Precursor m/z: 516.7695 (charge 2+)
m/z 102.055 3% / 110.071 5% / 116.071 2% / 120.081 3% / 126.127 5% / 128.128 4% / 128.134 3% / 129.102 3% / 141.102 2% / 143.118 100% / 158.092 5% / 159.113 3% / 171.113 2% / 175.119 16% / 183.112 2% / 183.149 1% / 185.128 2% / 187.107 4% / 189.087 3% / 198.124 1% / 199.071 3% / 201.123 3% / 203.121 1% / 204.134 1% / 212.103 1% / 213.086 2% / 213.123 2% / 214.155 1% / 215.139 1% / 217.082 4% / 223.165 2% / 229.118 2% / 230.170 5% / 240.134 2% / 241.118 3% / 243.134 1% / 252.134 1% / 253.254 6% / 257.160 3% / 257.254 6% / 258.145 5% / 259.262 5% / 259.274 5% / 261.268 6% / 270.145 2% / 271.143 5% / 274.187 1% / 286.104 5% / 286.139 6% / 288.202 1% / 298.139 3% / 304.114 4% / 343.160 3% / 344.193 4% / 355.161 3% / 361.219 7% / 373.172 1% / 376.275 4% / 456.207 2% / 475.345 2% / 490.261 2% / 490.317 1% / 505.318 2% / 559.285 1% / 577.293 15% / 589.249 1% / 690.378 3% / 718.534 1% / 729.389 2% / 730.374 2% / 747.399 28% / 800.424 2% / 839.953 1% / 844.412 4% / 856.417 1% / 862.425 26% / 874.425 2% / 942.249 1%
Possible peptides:
- (cam)-IDGLSESVR (85%)
- other (15%)
Calculated mass: 1031.5247 Da
Mass error: -0.3 ppm
Share of listed intensity explained: 69%
Neutral mass: 1031.524 Da
Stretches of unproven order: none
Assignments:
- a1+, 143.118
- y7+, 747.399
- y8+, 862.425
- y1+, 175.119
- y5+, 577.293
- y3+, 361.219
- b2+, 286.139
- y1-NH3+, 158.092
- a2+, 258.145
- int(SES-H2O), 286.104
- int(SE), 217.082
- int(SES), 304.114
- y8-H2O+, 844.412
- y3-NH3+, 344.193
- int(SV), 187.107
- b3+, 343.160
- y6+, 690.378
- int(SE-H2O), 199.071
- imm(E), 102.055
- int(SV-CO), 159.113
- y2-NH3+, 257.160
- int(LS), 201.123
- int(SE-CO), 189.087
- y7-H2O+, 729.389
- b1+, 171.113
- int(LS-H2O), 183.112
- y7-NH3+, 730.374
- y4+, 490.261
- y5-H2O+, 559.285
- int(DGLS), 373.172
- y2+, 274.187

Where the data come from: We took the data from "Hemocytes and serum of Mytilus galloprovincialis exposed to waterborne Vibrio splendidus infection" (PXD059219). Species sampled: Mytilus galloprovincialis. Sample conditions: run type: fraction series; material: hemocytes; tmt mix: 5 control and 5 Vibrio splendidus infected pools; fraction: high pH fraction 1. Digested with trypsin. Instrument | LTQ Orbitrap Elite.